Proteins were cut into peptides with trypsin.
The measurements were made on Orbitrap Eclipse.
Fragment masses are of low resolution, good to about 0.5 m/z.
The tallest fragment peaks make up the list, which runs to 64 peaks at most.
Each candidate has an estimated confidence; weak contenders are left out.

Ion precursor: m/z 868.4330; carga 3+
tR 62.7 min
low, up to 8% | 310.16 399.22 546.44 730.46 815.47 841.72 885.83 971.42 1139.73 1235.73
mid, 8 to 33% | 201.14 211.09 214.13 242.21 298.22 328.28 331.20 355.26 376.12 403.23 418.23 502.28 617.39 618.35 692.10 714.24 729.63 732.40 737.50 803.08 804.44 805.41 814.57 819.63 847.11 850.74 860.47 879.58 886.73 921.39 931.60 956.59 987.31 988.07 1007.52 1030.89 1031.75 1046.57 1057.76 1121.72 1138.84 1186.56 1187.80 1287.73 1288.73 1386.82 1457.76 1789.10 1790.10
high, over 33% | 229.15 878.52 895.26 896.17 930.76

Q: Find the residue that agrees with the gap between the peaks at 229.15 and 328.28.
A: They sit 99.13 apart, and that matches valine (V) (residue mass 99.07).

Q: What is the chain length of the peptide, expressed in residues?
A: 25 residues.

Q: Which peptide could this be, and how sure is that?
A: EVVSESLAPSFAVTETHSSVQSPSK - 0.99

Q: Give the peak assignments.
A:
895.26,y17^2
930.76,y18^2
229.15,b2
1287.73,y12
1138.84,y22^2
1030.89,y20^2
803.08,y15^2
1057.76,y10
987.31,y19^2
819.63,y8
729.63,y14^2
1288.73,y12 iso1
331.20,y3
1186.56,y11
328.28,b3
956.59,y9
418.23,y4
211.09,b2-H2O
732.40,y7
1386.82,y13
1789.10,y17
1790.10,y17 iso1
1457.76,y14
546.44,y5
310.16,b3-H2O

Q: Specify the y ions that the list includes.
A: y3, y4, y5, y7, y8, y9, y10, y11, y12, y13, y14, y15, y17, y18, y19, y20 and y22.

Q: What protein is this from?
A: Micronemal protein 3 (MIC3, A0A7J6KDB0), residues 46 to 70; it is shared, with other genes numbering 2.